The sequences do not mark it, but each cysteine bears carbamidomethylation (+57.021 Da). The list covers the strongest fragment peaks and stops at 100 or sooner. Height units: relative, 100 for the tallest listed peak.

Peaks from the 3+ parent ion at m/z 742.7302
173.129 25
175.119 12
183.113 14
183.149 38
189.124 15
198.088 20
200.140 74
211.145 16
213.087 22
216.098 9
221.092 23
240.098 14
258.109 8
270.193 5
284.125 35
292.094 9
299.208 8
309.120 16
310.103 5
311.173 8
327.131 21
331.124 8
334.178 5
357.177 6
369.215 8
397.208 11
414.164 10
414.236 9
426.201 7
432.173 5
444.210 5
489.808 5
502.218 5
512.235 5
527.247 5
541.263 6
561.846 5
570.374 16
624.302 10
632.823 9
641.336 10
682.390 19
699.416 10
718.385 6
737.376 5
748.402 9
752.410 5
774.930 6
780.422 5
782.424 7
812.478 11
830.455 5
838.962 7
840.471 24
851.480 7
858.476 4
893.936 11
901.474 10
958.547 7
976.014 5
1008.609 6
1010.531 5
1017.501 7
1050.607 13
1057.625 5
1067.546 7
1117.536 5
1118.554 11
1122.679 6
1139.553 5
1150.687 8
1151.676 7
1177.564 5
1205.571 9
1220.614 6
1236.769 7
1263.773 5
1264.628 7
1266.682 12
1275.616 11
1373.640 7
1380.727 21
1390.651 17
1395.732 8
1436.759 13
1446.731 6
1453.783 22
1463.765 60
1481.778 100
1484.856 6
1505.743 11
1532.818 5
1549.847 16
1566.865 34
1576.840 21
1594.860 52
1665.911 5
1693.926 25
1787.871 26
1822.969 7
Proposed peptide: AKVDGNRVPITDNTIVEQSLG
Probability: 99%
PTMs: none
Monoisotopic mass: 2225.1652 Da
Mass error: +1.6 ppm
Matched intensity: 44%
Protein match: Large ribosomal subunit protein uL30 (rpl-7, O01802)
Position in protein: 156-176
Organism: Caenorhabditis elegans
Neutral mass: 2225.169 Da
Cleavage: one end was not made by the enzyme
Order not fixed by the main ion series: A1-K2, G5-V8, P9-I10, T11-D12, L20-G21
What each peak is: b2-NH3 at 183.113, y2 at 189.124, b2 at 200.140, b3 at 299.208, int TDN at 331.124, int VEQ at 357.177, b4-NH3 at 397.208, b4 at 414.236, int TDNT at 432.173, int ITDN at 444.210, int PITDN at 541.263, a8 at 812.478, b8 at 840.471, b18++ at 976.014, b19-H2O++ at 1010.531, b10 at 1050.607, b12 at 1266.682, b13 at 1380.727, a14 at 1453.783, b14-H2O at 1463.765, b14 at 1481.778, a15 at 1566.865, b15-H2O at 1576.840, b15 at 1594.860, b16 at 1693.926, b17 at 1822.969

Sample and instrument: Species of origin: Caenorhabditis elegans. Sample details: strain: syp-4::ha(ie29); gfp::cosa-1(meIs8); genotype: HA-tagged SYP-4, GFP-tagged COSA-1; material: meiotic nuclei from germline; time: young adult (48 hours after L1); medium: peptone-enriched nematode growth medium with E. coli OP50; treatment: bait: anti-HA antibody (SYP-4::HA); extract: anti-HA immunoprecipitation, in-gel digestion. The peptides result from digestion with chymotrypsin.